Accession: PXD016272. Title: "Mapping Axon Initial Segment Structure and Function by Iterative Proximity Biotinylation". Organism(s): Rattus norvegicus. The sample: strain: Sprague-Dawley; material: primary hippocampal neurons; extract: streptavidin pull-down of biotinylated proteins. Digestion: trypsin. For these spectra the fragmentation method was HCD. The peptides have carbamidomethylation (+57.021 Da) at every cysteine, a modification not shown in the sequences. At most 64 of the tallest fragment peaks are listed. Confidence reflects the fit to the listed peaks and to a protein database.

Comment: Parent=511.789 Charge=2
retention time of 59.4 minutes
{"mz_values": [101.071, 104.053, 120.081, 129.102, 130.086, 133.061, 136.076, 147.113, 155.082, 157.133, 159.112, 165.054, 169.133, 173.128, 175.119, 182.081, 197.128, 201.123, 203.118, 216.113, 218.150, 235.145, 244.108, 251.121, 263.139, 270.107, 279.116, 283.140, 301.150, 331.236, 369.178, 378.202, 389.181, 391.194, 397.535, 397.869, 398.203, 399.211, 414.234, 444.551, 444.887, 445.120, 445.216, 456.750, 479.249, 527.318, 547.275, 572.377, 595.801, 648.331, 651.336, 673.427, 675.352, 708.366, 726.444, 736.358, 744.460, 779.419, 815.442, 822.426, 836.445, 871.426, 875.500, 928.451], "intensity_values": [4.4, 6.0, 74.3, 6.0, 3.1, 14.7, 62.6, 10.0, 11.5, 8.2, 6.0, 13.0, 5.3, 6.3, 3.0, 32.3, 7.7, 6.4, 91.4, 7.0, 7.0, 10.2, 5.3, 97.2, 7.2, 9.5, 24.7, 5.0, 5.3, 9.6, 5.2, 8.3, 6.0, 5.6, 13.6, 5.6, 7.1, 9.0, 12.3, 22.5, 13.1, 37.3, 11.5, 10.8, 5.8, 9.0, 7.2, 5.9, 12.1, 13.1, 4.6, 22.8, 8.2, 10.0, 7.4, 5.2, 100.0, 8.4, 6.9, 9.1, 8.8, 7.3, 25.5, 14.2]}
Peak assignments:
m/z 744.460: y7
m/z 251.121: a2
m/z 120.081: imm F
m/z 875.500: y8
m/z 279.116: b2
m/z 673.427: y6
m/z 414.234: internal ATQL
m/z 147.113: y1
m/z 331.236: y3
m/z 726.444: y7-H2O
m/z 218.150: y2
m/z 201.123: y2-NH3
m/z 129.102: y1-H2O
m/z 104.053: imm M
m/z 572.377: y5
m/z 301.150: internal ATQ
m/z 283.140: internal ATQ-H2O
m/z 101.071: imm Q
m/z 130.086: y1-NH3
Sequence: FMATQLLAK
ID confidence: very strong
Other candidates: none close
PTMs: none | Calculated monoisotopic mass: 1021.5630 Da | Bond coverage: 7 of 8 | Protein's organism: Rattus norvegicus